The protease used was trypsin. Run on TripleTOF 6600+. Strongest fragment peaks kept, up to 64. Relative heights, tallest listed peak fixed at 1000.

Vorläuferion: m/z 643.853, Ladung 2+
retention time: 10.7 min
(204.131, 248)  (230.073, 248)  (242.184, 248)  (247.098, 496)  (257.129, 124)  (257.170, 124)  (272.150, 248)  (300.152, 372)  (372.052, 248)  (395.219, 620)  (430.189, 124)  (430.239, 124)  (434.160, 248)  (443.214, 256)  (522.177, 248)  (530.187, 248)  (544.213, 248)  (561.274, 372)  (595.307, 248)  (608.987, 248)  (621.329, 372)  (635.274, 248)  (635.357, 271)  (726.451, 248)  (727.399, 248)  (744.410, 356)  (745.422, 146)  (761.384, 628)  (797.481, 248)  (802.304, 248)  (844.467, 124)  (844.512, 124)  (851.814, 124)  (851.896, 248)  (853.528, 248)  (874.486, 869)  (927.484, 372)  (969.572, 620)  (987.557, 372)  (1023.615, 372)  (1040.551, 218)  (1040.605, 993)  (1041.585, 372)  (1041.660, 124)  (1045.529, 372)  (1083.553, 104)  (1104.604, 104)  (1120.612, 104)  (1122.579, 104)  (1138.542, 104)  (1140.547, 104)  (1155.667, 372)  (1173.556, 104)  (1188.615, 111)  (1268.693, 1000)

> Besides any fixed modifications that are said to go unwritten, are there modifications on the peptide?
None.

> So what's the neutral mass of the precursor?
Subtract 1.00728 from the m/z and multiply the result by 2: 1285.691 Da.

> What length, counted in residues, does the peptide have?
13 amino acid residues.

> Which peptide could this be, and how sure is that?
LKNIGTVATAANN 90%

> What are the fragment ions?
230.07 [y2-NH3], 242.18 [b2], 726.45 [b7], 761.38 [y8], 797.48 [b8], 969.57 [b10], 1040.61 [b11], 1045.53 [y11]